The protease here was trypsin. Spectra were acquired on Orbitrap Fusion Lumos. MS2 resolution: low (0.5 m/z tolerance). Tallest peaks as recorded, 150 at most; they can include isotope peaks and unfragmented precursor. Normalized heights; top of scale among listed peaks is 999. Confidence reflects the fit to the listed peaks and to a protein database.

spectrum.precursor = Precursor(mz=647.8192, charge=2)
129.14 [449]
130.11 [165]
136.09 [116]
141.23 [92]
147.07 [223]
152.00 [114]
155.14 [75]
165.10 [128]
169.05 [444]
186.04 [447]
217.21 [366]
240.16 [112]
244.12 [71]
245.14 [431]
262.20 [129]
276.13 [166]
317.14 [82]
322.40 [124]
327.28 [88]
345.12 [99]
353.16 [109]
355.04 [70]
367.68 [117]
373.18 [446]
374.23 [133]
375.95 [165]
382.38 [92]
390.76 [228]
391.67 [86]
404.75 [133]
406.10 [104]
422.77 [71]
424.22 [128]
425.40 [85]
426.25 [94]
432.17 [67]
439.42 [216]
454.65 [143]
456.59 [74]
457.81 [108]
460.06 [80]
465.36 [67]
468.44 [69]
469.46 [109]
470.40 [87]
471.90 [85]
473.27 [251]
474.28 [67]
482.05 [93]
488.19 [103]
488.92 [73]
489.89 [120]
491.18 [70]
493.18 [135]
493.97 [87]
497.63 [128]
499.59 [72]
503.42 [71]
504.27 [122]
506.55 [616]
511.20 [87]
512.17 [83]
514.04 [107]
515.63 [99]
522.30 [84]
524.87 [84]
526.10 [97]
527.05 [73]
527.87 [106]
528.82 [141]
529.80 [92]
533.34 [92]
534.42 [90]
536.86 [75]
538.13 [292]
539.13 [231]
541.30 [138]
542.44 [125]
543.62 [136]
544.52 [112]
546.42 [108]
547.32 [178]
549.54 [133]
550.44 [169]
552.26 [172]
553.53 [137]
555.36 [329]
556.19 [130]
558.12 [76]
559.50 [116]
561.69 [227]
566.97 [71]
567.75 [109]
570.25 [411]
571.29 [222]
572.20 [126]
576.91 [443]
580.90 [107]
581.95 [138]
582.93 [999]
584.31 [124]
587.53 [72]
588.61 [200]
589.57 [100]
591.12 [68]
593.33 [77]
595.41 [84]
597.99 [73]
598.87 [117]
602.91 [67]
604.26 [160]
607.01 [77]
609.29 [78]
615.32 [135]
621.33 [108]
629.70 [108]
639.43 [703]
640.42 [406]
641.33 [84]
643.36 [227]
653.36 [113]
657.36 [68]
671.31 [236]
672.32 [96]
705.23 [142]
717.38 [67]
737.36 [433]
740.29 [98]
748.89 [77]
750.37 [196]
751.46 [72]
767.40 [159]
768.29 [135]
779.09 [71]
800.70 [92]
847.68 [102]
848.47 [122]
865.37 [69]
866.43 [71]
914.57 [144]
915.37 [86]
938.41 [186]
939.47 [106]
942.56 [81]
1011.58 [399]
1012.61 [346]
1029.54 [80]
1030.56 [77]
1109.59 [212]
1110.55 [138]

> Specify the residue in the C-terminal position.
That is lysine (K).

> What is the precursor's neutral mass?
First m/z − 1.00728, then × 2: 1293.624 Da.

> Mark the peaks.
147.07	y1
473.27	y4
737.36	y6
865.37	y7
1109.59	y9
555.36	y9 2+
186.04	b2
558.12	b5
129.14	y1-H2O
767.40	y7-H3PO4
914.57	y8-H3PO4
1011.58	y9-H3PO4
570.25	y10-H3PO4 2+
169.05	b2-NH3
506.55	y9-H3PO4 2+ or y8 2+
474.28	y4 isotope
1110.55	y9 isotope

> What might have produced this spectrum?
GQPFQPS[Phospho]PTKK, probability 90% or GQPFQPSPT[Phospho]KK, probability 5%

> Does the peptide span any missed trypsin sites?
The sequence shows 1: after K10.

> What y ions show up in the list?
y1, y4, y6, y7 and y9.

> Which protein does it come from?
Protein ECM21 (ECM21, P38167), residues 27 to 37.